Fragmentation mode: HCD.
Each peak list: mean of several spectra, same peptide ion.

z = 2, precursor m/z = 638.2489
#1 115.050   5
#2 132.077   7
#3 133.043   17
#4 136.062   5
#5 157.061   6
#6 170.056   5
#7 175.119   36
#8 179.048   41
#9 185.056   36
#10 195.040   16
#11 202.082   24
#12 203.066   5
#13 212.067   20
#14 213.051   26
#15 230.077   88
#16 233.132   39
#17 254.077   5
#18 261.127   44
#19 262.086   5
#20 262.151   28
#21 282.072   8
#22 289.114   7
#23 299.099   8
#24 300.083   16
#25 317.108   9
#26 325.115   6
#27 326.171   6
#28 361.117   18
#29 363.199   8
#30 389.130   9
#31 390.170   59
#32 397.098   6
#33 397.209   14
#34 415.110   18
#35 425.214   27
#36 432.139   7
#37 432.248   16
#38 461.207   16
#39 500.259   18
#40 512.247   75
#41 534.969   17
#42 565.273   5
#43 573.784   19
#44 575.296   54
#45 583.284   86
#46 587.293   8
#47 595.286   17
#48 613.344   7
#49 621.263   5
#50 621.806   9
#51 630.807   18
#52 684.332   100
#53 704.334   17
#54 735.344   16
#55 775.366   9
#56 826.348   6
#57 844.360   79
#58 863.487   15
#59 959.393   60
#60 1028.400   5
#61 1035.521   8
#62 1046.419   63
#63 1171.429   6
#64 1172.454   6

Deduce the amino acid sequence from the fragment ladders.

For the precursor at m/z 638.2489 in charge state 2+, the neutral mass is 1274.483 Da.

y series from the C-terminal end, starting value H2O + H+ (19.018):
y1 175.119: +156.101 = R
y2 262.151: +87.032 = S
y3 425.214: +163.063 = Y
y4 512.247: +87.033 = S
y5 583.284: +71.037 = A
y6 684.332: +101.048 = T
y ion 844.360: +160.028 = a gap that could be C + G
y ion 959.393: +115.033 = D
y ion 1046.419: +87.026 = S
Gap from the last y ion to MH+: 229.07 = a gap that could be D + N

b series, N-terminal residue first, counted from a proton (1.007):
b2 230.077: +229.070 = a gap that could be D + N
b3 317.108: +87.031 = S
b4 432.139: +115.031 = D

That gives [229.070 Da]SD[160.028 Da]TASYSR; these steps do not settle the rest.

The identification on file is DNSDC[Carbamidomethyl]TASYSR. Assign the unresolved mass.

229.070 = DN (calculated 229.070)
160.028 = C[Carbamidomethyl] (calculated 160.031)
Calculated mass 1274.483 Da; observed 1274.483 Da.

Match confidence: near certain
Interpreted peaks:
133.043,Imm-C(cam)
175.119,y1
185.056,internal-SD-H2O
202.082,a2
203.066,internal-SD
212.067,b2-H2O
213.051,b2-NH3
230.077,b2
262.086,internal-C[Carbamidomethyl]T
262.151,y2
289.114,a3
299.099,b3-H2O
300.083,b3-NH3
317.108,b3
415.110,b4-NH3
425.214,y3
432.139,b4
512.247,y4
565.273,y5-H2O
583.284,y5
684.332,y6
826.348,y7-H2O
844.360,y7
959.393,y8
1028.400,y9-H2O
1046.419,y9